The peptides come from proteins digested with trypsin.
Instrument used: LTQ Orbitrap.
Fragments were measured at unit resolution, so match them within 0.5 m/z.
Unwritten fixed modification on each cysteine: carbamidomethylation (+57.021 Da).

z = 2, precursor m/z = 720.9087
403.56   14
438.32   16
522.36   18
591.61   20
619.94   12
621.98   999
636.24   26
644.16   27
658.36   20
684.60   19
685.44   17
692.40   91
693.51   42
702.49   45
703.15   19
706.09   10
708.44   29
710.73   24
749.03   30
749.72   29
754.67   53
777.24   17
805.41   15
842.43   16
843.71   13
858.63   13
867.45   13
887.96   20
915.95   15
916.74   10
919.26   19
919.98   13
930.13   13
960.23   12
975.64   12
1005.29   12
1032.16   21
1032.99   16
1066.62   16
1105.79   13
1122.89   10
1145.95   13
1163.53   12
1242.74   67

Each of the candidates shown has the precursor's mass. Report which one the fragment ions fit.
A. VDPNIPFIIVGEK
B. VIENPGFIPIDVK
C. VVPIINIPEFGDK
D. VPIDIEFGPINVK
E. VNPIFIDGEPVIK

Answer: C (VVPIINIPEFGDK). Ion matches (b and y): 4 for A, 1 for B, 13 for C, 0 for D and 1 for E.

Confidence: confident
Fragment matches:
- 621.98: y11^2+
- 636.24: b6
- 692.40: y6
- 693.51: y6 isotope
- 1242.74: y11